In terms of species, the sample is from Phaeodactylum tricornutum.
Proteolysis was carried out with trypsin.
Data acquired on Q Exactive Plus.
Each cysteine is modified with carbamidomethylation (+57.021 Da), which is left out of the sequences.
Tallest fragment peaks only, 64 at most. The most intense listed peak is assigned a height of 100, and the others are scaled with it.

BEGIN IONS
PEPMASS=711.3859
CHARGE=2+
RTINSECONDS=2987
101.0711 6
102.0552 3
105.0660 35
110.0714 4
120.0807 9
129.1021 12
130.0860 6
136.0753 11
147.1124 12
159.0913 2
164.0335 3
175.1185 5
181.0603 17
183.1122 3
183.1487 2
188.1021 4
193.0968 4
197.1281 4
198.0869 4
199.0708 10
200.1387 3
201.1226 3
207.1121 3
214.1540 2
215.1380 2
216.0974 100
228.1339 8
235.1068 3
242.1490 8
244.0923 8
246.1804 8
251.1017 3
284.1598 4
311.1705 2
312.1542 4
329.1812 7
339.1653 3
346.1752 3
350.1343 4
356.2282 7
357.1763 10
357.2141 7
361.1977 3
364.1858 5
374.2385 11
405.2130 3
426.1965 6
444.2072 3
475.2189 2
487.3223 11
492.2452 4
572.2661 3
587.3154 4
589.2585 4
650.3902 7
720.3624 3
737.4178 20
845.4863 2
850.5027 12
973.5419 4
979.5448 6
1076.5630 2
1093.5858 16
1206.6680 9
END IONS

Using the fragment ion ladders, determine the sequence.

The precursor sits at m/z 711.3859 with charge 2+, so the neutral mass is 1420.757 Da.

y-ion series, C-terminus onward, starting at 19.018 (water plus a proton):
y1 147.1124: +128.0946 = K
y2 246.1804: +99.0680 = V
y3 374.2385: +128.0581 = Q
y4 487.3223: +113.0838 = L/I
y5 650.3902: +163.0679 = Y
y6 737.4178: +87.0276 = S
y7 850.5027: +113.0849 = L/I
y8 979.5448: +129.0421 = E
y9 1093.5858: +114.0410 = N
y10 1206.6680: +113.0822 = L/I
How far from the last y ion to MH+? 215.10 = a gap (could be N + T, or Q + S, in either order)

Take a proton (1.007) as the start and read the b series from the N-terminus:
b2 216.0974: +215.0901 = a gap (could be N + T, or Q + S, in either order)
b3 329.1812: +113.0838 = L/I
b5 572.2661: +243.0849 = a gap (could be D + Q, or E + N, or G + W, in either order)

Sequence with mass gaps: {215.0901}LNELSYLQVK. Mass does not tell L from I, so L stands for either.

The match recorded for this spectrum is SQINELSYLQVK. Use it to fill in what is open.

SQ weighs 215.091, for the gap of 215.0901.
Calculated mass 1420.756 Da; observed 1420.757 Da.

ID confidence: near certain, 99%
Annotation:
b2 216.0974
y6 737.4178
y9 1093.5858
y1-H2O 129.1021
y7 850.5027
y1 147.1124
immonium Y 136.0753
y4 487.3223
y3 374.2385
internal INE 357.1763
b2-NH3 199.0708
y10 1206.6680
internal IN 228.1339
y2 246.1804
internal QI 242.1490
internal NE 244.0923
y3-H2O 356.2282
b3 329.1812
y3-NH3 357.2141
y5 650.3902
y1-NH3 130.0860
y8 979.5448
immonium Q 101.0711
b4-NH3 426.1965
internal LSY 364.1858
a2 188.1021
b2-H2O 198.0869
b3-NH3 312.1542
internal SYLQ 492.2452
internal SY 251.1017
internal INE-H2O 339.1653
internal YLQ 405.2130
internal LS-H2O 183.1122
internal IN-CO 200.1387
b5 572.2661
internal NELS 444.2072
immonium E 102.0552
internal LS 201.1226
internal LSY-H2O 346.1752
b3-H2O 311.1705
y9-NH3 1076.5630
internal QI-CO 214.1540